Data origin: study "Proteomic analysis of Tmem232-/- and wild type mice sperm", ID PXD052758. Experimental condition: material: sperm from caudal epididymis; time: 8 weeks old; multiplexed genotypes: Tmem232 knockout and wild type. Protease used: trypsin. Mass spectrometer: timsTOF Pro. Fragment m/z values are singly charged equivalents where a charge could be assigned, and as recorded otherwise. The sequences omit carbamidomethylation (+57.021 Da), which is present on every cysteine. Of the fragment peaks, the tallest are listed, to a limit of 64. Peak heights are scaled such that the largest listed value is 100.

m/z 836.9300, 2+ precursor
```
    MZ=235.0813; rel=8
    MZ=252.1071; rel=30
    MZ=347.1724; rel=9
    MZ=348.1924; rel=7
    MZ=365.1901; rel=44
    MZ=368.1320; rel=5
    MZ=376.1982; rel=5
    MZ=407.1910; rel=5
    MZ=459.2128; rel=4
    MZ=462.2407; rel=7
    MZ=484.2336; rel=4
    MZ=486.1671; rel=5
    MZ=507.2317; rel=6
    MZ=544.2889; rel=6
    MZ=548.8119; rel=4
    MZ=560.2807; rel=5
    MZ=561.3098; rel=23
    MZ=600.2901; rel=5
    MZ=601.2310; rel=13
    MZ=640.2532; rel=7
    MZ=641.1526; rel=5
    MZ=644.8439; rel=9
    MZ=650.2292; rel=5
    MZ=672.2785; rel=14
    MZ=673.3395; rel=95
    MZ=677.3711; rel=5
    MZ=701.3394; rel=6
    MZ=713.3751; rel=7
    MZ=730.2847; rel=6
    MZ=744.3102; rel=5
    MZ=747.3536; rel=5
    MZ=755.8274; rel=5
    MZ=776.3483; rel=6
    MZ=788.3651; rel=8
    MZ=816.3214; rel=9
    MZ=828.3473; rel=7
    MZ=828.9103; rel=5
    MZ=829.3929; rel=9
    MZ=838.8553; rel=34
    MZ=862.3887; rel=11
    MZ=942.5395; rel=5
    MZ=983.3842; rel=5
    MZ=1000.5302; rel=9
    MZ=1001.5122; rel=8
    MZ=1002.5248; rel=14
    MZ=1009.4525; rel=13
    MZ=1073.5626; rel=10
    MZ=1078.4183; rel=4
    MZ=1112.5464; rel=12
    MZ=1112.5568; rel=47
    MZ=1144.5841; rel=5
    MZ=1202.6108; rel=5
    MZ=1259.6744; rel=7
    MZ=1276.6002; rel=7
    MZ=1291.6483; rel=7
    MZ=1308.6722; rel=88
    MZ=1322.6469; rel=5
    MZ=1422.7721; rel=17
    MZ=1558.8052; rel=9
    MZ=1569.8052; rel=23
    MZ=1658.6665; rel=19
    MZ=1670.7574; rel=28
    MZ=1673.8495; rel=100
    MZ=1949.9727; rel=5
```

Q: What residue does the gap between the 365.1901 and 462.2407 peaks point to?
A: With a residue mass of 97.0528, proline (P) matches the gap of 97.0506.

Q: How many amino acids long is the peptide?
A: 14 residues.

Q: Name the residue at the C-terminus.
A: Residue: arginine (R).

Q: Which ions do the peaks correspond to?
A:
235.0813 b2-NH3
252.1071 b2
365.1901 b3
462.2407 b4
544.2889 b5-NH3
561.3098 b5
673.3395 y5
788.3651 y6
1000.5302 b9
1112.5464 y9
1291.6483 y11-NH3
1308.6722 y11
1558.8052 y13

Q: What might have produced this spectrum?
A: NHLPVPNLDPHTYR
How sure: 99%
Other contenders: none close

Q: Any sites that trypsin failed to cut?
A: Zero missed sites.

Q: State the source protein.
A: Sulfite oxidase, mitochondrial (Suox, Q8R086), residues 219 to 232.